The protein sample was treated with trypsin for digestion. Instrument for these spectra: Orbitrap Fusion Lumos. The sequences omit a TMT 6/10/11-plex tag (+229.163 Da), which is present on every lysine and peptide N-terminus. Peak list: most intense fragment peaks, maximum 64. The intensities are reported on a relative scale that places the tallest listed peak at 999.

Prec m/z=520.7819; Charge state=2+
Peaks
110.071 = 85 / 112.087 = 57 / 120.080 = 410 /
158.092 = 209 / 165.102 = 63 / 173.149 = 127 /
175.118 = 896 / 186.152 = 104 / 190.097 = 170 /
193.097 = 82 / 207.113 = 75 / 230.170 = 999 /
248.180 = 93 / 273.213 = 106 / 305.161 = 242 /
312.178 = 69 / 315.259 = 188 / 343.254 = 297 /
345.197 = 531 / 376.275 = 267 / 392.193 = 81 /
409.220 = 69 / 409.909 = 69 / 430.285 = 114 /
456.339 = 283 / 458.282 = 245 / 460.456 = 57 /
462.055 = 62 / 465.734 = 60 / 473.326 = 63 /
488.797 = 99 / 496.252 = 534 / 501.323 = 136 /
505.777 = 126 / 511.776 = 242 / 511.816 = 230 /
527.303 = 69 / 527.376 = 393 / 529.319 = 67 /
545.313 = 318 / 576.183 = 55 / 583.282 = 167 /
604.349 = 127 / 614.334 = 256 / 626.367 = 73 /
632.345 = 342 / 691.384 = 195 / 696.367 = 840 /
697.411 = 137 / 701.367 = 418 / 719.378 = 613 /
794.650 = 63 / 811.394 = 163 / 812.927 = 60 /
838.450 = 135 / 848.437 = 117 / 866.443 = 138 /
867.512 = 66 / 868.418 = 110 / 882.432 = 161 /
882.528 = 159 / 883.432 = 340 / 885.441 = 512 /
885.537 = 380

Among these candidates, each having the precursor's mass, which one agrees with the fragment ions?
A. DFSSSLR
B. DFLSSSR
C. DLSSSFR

Choose C, DLSSSFR. Number of matched b and y ions: 4 for A, 4 for B and 11 for C.

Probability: 0.99
Assigned peaks: {"y1": 175.12, "y3": 409.22, "y4": 496.25, "y5": 583.28, "y6": 696.37, "b1": 345.20, "b2": 458.28, "b3": 545.31, "b4": 632.35, "b5": 719.38, "b6": 866.44, "y1-NH3": 158.09, "y2-NH3": 305.16, "y3-NH3": 392.19, "b3-H2O": 527.30, "b4-H2O": 614.33, "b5-H2O": 701.37, "b6-H2O": 848.44, "a2": 430.29, "a4": 604.35, "a5": 691.38, "a6": 838.45, "prec-H2O²⁺": 511.78, "R-NH3 immonium": 112.09, "F immonium": 120.08, "cleaved tag": 230.17}